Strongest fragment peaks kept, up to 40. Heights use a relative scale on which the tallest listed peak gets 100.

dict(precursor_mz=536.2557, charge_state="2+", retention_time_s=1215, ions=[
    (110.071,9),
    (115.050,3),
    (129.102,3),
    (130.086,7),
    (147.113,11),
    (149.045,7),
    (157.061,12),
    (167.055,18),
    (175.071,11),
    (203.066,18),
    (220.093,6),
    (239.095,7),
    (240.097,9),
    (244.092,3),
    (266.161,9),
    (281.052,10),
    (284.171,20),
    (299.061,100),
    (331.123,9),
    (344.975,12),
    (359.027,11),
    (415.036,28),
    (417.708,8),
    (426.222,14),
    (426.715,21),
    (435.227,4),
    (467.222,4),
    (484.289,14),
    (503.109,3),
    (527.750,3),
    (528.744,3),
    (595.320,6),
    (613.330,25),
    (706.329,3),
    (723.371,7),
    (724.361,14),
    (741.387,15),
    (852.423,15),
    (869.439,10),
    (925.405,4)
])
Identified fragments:
147.113: y_1 +K
284.171: y_2 +H
484.289: y_4 +SL
613.330: y_5 +E
741.387: y_6 +Q
869.439: y_7 +Q
435.227: y_7^2
203.066: b_2 +SD
331.123: b_3 +Q
925.405: b_8
129.102: y_1-H2O
130.086: y_1-NH3
266.161: y_2-H2O
595.320: y_5-H2O
723.371: y_6-H2O
724.361: y_6-NH3
852.423: y_7-NH3
426.222: y_7-H2O^2
426.715: y_7-NH3^2
175.071: a_2
527.750: prec-NH3^2
244.092: internal DQ
467.222: internal ESLH
110.071: imm(H)
Peptide call: SDQQESLHK (99%)
Chemical formula: C43H70N14O18; Theoretical neutral mass: 1070.4993 Da; Precursor mass error: -2.2 ppm; Explained intensity: 52%; Backbone bonds with an ion: 6 of 8; Organism: Homo sapiens; Measured neutral mass: 1070.497 Da; Order not shown by the fragments: S1-D2, S6-L7

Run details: Sampled organism(s): Homo sapiens. Dissociation method: HCD.